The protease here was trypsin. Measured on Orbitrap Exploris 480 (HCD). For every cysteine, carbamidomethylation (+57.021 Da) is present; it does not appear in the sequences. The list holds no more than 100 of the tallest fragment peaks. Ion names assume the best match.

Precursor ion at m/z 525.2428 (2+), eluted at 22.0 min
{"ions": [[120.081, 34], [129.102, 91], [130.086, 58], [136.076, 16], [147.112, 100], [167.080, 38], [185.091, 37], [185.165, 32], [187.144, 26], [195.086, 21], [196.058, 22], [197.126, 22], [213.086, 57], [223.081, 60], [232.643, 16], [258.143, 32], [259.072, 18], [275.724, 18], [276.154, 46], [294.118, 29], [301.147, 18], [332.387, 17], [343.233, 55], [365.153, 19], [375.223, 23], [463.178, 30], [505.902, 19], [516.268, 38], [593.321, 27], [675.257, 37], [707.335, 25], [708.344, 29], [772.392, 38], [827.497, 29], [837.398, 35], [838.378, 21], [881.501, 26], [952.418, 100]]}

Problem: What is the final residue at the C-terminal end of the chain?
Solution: Lysine, K.

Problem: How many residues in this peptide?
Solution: 9 residues.

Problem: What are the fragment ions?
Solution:
147.112  y1
276.154  y2
375.223  y3
593.321  y5
708.344  y6
837.398  y7
952.418  y8
213.086  b2
675.257  b6
129.102  y1-H2O
130.086  y1-NH3
258.143  y2-H2O
185.091  a2
463.178  internal-EDFA
120.081  imm(F)

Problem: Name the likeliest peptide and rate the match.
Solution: PDEDFAVEK
Probability correct: 99%
Other possibilities: n/a

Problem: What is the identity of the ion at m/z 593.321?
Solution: Assignment for m/z 593.321: y5, i.e. the last 5 residues (FAVEK), charge 1+.

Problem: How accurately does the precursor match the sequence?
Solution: Theory gives m/z 525.2429; the error is then -0.2 ppm.